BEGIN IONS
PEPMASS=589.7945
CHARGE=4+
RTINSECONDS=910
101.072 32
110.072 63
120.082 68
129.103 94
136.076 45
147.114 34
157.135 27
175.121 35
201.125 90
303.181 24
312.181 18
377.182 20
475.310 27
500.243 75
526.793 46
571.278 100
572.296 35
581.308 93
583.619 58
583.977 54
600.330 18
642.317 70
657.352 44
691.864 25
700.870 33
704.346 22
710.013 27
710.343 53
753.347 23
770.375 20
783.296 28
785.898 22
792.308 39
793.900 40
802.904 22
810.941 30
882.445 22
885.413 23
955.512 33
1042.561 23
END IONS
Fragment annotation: 101.072 imm Q, 110.072 imm H, 120.082 imm F, 175.121 y1, 201.125 internal-SL, 303.181 b5-NH3²⁺, 312.181 y2, 377.182 y7-NH3²⁺, 475.310 b4-H2O, 500.243 y4, 526.793 b9²⁺, 571.278 y5, 572.296 b15³⁺, 600.330 b10²⁺, 642.317 y6, 657.352 b11²⁺, 691.864 b12-H2O²⁺, 700.870 b12²⁺, 710.343 y19³⁺, 753.347 y7-NH3, 770.375 y7, 793.900 b14²⁺, 885.413 y8
Match: KVKHETSLEFNSADQAAGMHR
Estimated confidence: 99%
Molecular formula: C99H158N32O33S; Calculated mass: 2355.1390 Da; Source protein: Uncharacterized protein (DEACI_2922, A0A8S0W948); Location: 65-85; Protein's organism: Acididesulfobacillus acetoxydans; Observed mass: 2355.149 Da

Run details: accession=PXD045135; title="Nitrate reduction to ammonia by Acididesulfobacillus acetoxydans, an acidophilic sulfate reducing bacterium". Species sampled: Acididesulfobacillus acetoxydans. The sample: strain: DSM 29876; material: cells; medium: anoxic basal medium with glycerol and yeast extract; time: mid-exponential phase; treatment: nitrate as electron acceptor (20 mM nitrate). Enzyme: trypsin. The measurements used Orbitrap Exploris 480 as the mass spectrometer and HCD for fragmentation.